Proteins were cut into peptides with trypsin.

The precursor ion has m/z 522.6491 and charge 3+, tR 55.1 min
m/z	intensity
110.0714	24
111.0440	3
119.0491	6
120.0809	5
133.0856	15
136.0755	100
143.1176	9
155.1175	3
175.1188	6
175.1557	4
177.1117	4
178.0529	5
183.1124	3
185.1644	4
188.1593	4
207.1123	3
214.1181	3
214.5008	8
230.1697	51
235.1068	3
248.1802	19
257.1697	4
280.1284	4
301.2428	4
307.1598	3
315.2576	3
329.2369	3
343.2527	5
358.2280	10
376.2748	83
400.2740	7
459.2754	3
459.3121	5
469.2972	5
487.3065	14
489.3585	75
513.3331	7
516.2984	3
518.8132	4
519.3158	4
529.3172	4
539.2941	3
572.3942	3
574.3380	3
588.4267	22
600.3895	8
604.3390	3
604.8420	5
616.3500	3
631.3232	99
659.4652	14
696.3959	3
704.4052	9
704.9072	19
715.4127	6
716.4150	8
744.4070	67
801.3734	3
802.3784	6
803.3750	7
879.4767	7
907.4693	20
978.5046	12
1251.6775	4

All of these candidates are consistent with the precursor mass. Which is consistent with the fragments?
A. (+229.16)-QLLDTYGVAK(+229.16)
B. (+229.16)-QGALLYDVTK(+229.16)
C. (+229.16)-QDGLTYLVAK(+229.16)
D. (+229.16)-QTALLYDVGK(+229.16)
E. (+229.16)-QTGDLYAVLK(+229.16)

E, sequence (+229.16)-QTGDLYAVLK(+229.16).

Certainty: 0.99
Assigned peaks: 376.27 -> y(1), 489.36 -> y(2), 588.43 -> y(3), 659.47 -> y(4), 358.23 -> b(1), 459.28 -> b(2), 516.30 -> b(3), 631.32 -> b(4), 744.41 -> b(5), 907.47 -> b(6), 978.50 -> b(7), 716.42 -> a(5), 879.48 -> a(6), 207.11 -> int(YA-CO), 235.11 -> int(YA), 136.08 -> Y immonium, 230.17 -> tag ion